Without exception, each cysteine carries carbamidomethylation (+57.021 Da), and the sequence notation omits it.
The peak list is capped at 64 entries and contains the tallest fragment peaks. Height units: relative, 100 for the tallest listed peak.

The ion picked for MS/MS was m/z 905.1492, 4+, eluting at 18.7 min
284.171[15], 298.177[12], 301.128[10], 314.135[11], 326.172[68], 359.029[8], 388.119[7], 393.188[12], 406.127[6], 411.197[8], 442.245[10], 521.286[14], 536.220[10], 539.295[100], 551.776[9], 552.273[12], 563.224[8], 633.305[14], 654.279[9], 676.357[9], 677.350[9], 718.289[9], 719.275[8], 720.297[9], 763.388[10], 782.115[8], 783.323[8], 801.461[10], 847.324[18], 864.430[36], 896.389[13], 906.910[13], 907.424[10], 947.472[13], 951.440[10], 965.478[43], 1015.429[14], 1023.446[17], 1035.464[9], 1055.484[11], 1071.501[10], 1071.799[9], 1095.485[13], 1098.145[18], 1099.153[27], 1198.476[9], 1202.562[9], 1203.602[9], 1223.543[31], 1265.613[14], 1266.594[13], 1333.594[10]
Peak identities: [(284.171, "y2"), (298.177, "a3"), (301.128, "internal YH"), (314.135, "internal PES"), (326.172, "b3"), (388.119, "internal M(+15.99)EE-18"), (393.188, "internal HPGT"), (406.127, "internal M(+15.99)EE"), (442.245, "y4"), (521.286, "y5-18"), (539.295, "y5"), (551.776, "y10^2"), (552.273, "b5"), (633.305, "y11^2"), (676.357, "y6"), (763.388, "y7"), (864.430, "y8"), (896.389, "b8-18"), (947.472, "y9-18"), (965.478, "y9"), (1035.464, "y19^2"), (1095.485, "y20-17^2"), (1098.145, "y30^3"), (1223.543, "y23^2"), (1265.613, "y11")]
Peptide: PDIPESQM(+15.99)EEPAAHDTEATATDYHTTSHPGTHK (90%)
Mods: oxidation on M8
Monoisotopic mass: 3616.5648 Da
Explained intensity: 64%
Bonds covered: 13 of 32

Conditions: The biological source of the sample is Homo sapiens. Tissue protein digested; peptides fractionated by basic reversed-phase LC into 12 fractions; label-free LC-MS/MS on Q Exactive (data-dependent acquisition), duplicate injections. Conditions of this sample: material: lung tissue; clinical group: adjacent non-tumor lung; method: label-free LC-MS/MS, Q Exactive, basic reversed-phase fractionation; fraction: bRPLC fraction 01. The method of fragmentation was HCD.